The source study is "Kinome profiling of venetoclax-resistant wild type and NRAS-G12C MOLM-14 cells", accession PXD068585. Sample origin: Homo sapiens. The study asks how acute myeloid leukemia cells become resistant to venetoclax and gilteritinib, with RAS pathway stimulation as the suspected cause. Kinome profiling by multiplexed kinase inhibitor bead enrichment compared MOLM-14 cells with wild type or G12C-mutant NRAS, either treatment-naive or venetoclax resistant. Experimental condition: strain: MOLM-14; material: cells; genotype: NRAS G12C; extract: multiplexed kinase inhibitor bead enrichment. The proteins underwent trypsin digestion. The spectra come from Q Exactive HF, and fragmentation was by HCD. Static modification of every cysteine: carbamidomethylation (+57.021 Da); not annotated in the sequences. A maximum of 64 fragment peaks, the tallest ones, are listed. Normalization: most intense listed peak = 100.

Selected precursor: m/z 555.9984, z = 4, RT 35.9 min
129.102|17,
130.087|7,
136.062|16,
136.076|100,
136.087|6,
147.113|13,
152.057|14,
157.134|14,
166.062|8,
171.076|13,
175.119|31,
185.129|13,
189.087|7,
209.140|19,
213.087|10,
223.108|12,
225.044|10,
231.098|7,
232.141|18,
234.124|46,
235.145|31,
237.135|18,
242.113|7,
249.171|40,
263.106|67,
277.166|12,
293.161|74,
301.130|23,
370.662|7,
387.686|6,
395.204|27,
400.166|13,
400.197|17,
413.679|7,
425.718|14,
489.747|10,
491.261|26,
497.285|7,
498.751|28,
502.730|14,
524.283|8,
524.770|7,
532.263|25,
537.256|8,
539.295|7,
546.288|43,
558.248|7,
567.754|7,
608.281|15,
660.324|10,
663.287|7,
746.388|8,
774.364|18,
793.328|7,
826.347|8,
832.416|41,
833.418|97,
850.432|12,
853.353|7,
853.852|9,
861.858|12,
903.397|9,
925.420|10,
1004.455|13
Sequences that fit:
1. VYHVHSDSYETENQHYGR, 99%
Mods: none
Molecular formula: C96H133N29O33
Calculated mass: 2219.9621 Da
Cleavages seen: 11 of 17
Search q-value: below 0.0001
Source protein: Inositol polyphosphate multikinase (IPMK, Q8NFU5)
Measured neutral mass: 2219.964 Da
Stretches of unproven order: V1-H3, S6-S8, Y9-E10, T11-E12
Peak assignments: 175.119 (y1); 232.141 (y2); 395.204 (y3); 532.263 (y4); 660.324 (y5); 774.364 (y6); 387.686 (y6^2); 1004.455 (y8); 502.730 (y8^2); 793.328 (y13^2); 861.858 (y14^2); 400.197 (b3); 925.420 (b8); 558.248 (y9-H2O^2); 853.353 (y14-NH3^2); 235.145 (a2); 537.256 (int. YHVH); 136.076 (immonium Y); 853.852 (y14-NH3^2 iso1)